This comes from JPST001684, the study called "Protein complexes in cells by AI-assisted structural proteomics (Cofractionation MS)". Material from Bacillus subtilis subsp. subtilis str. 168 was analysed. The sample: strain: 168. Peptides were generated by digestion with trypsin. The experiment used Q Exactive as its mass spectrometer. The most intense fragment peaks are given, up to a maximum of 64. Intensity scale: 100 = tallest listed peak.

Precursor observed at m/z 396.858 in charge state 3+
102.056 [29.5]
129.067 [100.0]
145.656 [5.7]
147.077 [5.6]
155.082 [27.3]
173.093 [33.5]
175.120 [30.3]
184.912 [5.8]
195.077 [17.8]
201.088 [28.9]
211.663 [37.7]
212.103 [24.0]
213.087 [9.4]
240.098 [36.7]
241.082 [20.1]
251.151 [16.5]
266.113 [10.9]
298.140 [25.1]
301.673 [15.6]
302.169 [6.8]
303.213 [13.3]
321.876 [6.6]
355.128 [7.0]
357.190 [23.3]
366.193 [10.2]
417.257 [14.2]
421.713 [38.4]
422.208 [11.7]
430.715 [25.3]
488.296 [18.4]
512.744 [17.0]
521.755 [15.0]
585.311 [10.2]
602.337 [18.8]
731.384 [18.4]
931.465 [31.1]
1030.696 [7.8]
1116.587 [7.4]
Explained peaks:
- 421.713: y7-H2O++
- 240.098: b2-H2O
- 173.093: AE-CO internal
- 931.465: y8
- 175.120: y1
- 102.056: a1
- 201.088: AE internal
- 430.715: y7++
- 357.190: y6-H2O++
- 241.082: b2-NH3
- 602.337: y5
- 731.384: y6
- 488.296: y4
- 301.673: y5++
- 521.755: y9-NH3++
- 417.257: y3
- 303.213: y2
- 422.208: y7-NH3++
- 585.311: y5-NH3
- 366.193: y6++
Interpretation: EQAEENANKR
Reliability: 0.99
Modified residues: none | Elemental formula: C46H77N17O20 | Calculated mass: 1187.5531 Da | Cleavages seen: 8 of 9 | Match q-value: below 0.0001 | Protein match: ATP-dependent protease ATPase subunit ClpY (clpY, P39778) | Protein's organism: Bacillus subtilis | Residues whose order the peaks leave open: E1-Q2